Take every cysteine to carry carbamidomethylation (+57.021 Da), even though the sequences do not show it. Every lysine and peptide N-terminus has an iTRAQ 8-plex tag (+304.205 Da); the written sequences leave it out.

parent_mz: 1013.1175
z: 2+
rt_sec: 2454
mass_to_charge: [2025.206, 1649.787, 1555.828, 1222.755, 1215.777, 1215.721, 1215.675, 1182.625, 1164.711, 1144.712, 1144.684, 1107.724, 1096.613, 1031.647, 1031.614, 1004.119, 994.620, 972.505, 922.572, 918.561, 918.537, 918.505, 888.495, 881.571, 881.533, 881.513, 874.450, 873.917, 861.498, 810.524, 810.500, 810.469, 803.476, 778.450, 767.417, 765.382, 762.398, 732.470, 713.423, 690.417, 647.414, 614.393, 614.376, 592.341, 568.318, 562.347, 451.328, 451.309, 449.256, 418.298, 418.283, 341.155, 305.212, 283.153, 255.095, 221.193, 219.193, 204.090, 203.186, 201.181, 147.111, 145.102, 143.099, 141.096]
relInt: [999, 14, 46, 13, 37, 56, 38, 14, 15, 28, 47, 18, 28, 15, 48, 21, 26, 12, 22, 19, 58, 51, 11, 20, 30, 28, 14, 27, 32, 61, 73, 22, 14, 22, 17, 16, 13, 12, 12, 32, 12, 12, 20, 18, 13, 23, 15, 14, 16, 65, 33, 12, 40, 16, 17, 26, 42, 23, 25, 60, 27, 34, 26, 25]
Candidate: LGSQLDILAPVKY, probability 0.99
Modifications: only the fixed ones; Intensity explained: 59%; Bond coverage: 10 of 12; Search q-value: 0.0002; Order not shown by the fragments: G2-S3, P10-V11
Peak labels:
m/z 2025.21: precursor
m/z 810.50: y4
m/z 418.30: b1
m/z 1215.72: b9
m/z 918.51: b6
m/z 1031.61: b7
m/z 1144.68: b8
m/z 305.21: tag ion
m/z 690.42: b4
m/z 881.53: y5
m/z 994.62: y6
m/z 562.35: b3
m/z 922.57: b12²⁺
m/z 1004.12: precursor-H2O²⁺
m/z 614.38: y2
m/z 1107.72: y7
m/z 1222.76: y8

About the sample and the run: Sampled organism(s): Arachis hypogaea. Conditions of this sample: run type: fraction series; material: shell; extract: high-pH reversed-phase peptide fraction; itraq channels: mixed treatment conditions. enzyme=trypsin. Acquisition instrument: TripleTOF 5600.